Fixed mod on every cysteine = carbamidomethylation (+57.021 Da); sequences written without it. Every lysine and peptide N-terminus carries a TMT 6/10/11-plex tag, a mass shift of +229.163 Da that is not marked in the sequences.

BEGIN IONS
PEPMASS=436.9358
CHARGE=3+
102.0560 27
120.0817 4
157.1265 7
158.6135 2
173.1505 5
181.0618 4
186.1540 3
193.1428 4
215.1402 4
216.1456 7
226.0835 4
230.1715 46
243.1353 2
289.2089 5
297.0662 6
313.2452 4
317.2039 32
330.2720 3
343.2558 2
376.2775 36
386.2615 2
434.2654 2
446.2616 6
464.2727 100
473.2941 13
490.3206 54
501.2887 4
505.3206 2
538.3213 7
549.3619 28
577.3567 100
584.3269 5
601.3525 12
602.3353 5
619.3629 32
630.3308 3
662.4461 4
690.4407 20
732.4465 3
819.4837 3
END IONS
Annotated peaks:
376.2775	y1
490.3206	y2
619.3629	y3
732.4465	y4
317.2039	b1
464.2727	b2
577.3567	b3
690.4407	b4
819.4837	b5
473.2941	y2-NH3
601.3525	y3-H2O
602.3353	y3-NH3
446.2616	b2-H2O
289.2089	a1
549.3619	a3
662.4461	a4
215.1402	internal LE-CO
243.1353	internal LE
102.0560	imm E
120.0817	imm F
230.1715	tag ion
Top candidate: SFLLENK, 99%
Mods: only the fixed ones
Formula: C55[13C]8H103N11[15N]2O16
Matched intensity: 88%
Bond coverage: 6 of 6
Observed mass: 1307.786 Da

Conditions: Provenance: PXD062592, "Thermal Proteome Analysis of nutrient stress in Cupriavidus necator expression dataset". Sample from Cupriavidus necator H16. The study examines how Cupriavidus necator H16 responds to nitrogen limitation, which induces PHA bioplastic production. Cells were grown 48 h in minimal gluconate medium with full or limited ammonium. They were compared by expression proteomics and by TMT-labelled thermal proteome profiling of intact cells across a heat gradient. Experimental condition: strain: H16; material: cells. Protein digestion was performed with trypsin. Recorded on Q Exactive. Fragment m/z values are singly charged equivalents where a charge could be assigned, and as recorded otherwise.